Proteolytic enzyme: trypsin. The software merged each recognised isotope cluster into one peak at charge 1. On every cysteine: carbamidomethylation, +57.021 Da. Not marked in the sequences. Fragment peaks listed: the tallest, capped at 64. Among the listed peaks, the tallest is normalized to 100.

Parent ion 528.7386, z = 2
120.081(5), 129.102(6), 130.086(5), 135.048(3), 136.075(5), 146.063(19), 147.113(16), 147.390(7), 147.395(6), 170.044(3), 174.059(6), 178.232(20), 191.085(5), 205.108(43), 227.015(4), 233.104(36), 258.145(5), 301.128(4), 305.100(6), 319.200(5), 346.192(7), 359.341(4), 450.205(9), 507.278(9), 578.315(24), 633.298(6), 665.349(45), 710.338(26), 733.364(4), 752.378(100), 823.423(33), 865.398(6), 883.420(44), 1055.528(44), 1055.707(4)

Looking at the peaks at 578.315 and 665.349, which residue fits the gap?
Delta = 87.034; match: serine (S) (residue mass 87.032).

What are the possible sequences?
#1 [Acetyl]-MMSSATSTAK - 99%

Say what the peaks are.
752.378	y8
665.349	y7
883.420	y9
578.315	y6
146.063	a1
147.113	y1
507.278	y5
129.102	y1-H2O
174.059	b1
305.100	b2
130.086	y1-NH3
319.200	y3

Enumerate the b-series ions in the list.
b1 and b2.

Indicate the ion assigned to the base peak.
m/z 752.378 is assigned as y8, that is, the last 8 residues (SSATSTAK), charge 1+.

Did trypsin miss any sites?
The peptide contains none.

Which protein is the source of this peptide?
DnaJ homolog subfamily C member 8 (LOC113500649, A0A7E5W9J1, Trichoplusia ni), residues 1 to 10.